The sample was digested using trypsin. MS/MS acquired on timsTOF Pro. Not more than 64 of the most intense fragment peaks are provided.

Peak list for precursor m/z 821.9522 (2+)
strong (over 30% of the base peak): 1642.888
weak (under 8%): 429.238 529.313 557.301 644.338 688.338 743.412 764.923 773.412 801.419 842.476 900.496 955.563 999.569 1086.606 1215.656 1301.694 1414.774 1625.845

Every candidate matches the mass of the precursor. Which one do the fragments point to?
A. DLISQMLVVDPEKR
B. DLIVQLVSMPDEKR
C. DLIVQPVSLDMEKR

(A)
The counts of b and y ions that match are 14 for A, 4 for B and 2 for C.

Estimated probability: 99%
Fragment annotation: 429.238 is b_4 | 529.313 is y_4 | 557.301 is b_5 | 644.338 is y_5 | 688.338 is b_6 | 743.412 is y_6 | 801.419 is b_7 | 842.476 is y_7 | 900.496 is b_8 | 955.563 is y_8 | 999.569 is b_9 | 1086.606 is y_9 | 1301.694 is y_11 | 1414.774 is y_12 | 1642.888 is p